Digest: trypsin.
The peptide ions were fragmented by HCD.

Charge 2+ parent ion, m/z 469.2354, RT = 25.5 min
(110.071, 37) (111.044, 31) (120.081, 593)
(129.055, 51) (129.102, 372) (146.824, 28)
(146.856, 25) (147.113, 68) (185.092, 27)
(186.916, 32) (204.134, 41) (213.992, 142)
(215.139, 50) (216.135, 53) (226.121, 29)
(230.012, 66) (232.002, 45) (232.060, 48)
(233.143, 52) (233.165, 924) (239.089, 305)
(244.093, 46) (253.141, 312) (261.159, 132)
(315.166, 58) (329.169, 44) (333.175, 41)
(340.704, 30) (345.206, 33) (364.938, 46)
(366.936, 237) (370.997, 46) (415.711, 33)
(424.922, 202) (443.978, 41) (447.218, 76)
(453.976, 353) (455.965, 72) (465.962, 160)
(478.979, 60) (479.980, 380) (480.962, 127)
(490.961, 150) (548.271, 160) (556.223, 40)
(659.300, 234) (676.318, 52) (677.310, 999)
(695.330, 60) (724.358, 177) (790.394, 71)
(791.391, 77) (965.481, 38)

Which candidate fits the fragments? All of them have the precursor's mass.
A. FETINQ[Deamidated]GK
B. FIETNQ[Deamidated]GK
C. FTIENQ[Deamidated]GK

The answer is FIETNQ[Deamidated]GK, option B. b and y ions that find a matching peak: 5 for A, 8 for B and 5 for C.

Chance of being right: 0.85
Close rivals: FIETN[Deamidated]QGK (0.10)
What each peak is for the leading candidate:
147.113	y1
204.134	y2
333.175	y3
447.218	y4
548.271	y5
677.310	y6
790.394	y7
261.159	b2
129.102	y1-H2O
315.166	y3-H2O
659.300	y6-H2O
233.165	a2
244.093	internal NQ[Deamidated]
120.081	Imm-F